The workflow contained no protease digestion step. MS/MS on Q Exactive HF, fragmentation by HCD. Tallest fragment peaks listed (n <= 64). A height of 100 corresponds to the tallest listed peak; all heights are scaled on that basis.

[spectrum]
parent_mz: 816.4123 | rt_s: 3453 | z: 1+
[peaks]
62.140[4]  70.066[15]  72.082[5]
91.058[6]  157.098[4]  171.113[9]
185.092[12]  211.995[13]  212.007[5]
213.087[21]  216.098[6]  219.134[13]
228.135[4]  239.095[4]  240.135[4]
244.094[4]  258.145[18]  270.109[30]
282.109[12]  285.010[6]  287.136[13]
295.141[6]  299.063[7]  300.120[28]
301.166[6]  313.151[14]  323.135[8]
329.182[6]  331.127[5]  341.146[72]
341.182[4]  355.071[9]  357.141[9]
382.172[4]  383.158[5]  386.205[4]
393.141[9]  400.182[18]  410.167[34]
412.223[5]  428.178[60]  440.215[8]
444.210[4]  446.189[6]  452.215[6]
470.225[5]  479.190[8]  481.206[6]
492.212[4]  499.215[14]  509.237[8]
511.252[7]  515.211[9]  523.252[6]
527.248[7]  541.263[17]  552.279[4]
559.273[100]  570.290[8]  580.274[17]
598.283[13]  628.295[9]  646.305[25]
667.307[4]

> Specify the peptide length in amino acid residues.
It contains 9 residues.

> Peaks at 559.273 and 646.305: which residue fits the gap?
Subtraction gives 87.032, which matches the residue mass of serine (S) (87.032).

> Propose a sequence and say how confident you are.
{"VASPDGASL": "99%"}

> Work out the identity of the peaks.
559.273  y6
341.146  internal-PDGA
428.178  internal-PDGAS
270.109  internal-PDG
300.120  internal-SPD
646.305  y7
258.145  b3
580.274  b7-H2O
541.263  y6-H2O
70.066  immonium P
598.283  b7
219.134  y2
282.109  internal-SPD-H2O
628.295  y7-H2O
357.141  internal-SPDG
171.113  b2
509.237  b6-H2O
570.290  a7
527.248  b6
329.182  y4-H2O
452.215  b5-H2O
216.098  internal-GAS
331.127  internal-DGAS
72.082  immonium V
470.225  b5
244.094  internal-DGA
667.307  b8-H2O
444.210  y5-H2O